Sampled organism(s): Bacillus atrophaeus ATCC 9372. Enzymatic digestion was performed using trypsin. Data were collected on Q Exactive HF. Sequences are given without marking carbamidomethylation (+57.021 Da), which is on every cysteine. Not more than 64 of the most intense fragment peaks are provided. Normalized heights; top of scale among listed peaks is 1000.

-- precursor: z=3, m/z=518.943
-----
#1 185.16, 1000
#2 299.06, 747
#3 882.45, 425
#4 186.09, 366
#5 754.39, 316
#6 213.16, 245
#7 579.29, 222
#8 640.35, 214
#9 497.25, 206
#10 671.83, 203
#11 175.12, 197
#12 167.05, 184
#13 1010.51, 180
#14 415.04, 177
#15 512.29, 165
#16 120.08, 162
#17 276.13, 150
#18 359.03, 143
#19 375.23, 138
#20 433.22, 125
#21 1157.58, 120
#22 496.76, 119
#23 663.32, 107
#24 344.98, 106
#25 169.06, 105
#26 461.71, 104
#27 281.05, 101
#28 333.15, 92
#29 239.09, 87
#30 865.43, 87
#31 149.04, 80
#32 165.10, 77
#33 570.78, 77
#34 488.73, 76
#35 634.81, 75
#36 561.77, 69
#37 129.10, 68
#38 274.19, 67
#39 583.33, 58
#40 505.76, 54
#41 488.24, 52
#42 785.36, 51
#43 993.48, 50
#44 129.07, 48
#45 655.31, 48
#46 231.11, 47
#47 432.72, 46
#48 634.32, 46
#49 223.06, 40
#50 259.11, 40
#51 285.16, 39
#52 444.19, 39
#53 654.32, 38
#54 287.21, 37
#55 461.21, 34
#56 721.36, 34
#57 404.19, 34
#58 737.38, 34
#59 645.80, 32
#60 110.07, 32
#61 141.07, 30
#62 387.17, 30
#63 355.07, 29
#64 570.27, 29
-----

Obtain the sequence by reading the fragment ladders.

Precursor neutral mass is 1553.807 Da (m/z 518.943, charge state 3+).

Take water plus a proton (19.018) as the start and read the y series from the C-terminus:
y1 175.12: +156.10 = R
y2 274.19: +99.07 = V
y3 375.23: +101.04 = T
y4 512.29: +137.06 = H
y5 583.33: +71.04 = A
y6 640.35: +57.02 = G
y7 754.39: +114.04 = N
y8 882.45: +128.06 = Q
y9 1010.51: +128.06 = Q
y10 1157.58: +147.07 = F
Subtract the last y ion from the whole peptide (MH+): 397.23 = a stretch that the mass alone does not identify

These steps get as far as <gap 397.23>FQQNGAHTVR, leaving the gaps open.

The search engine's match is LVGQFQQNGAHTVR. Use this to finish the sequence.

The gap of 397.23 is LVGQ, calculated 397.233.
Calculated mass 1553.806 Da; observed 1553.807 Da.

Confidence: 99%
What each peak is: y1 (175.12) | y2 (274.19) | y3 (375.23) | y4 (512.29) | y5 (583.33) | y6 (640.35) | y7 (754.39) | y8 (882.45) | y9 (1010.51) | y9^2+ (505.76) | y10 (1157.58) | y10^2+ (579.29) | y12^2+ (671.83) | y13^2+ (721.36) | b2 (213.16) | y8-NH3 (865.43) | y8-H2O^2+ (432.72) | y8-NH3^2+ (433.22) | y9-NH3 (993.48) | y9-H2O^2+ (496.76) | y9-NH3^2+ (497.25) | y10-NH3^2+ (570.78) | y11-H2O^2+ (634.32) | y11-NH3^2+ (634.81) | y12-NH3^2+ (663.32) | a2 (185.16) | GA internal (129.07) | GQ internal (186.09) | QF internal (276.13) | VGQ internal (285.16) | GQF internal (333.15) | QFQ internal (404.19) | immonium H (110.07) | immonium F (120.08)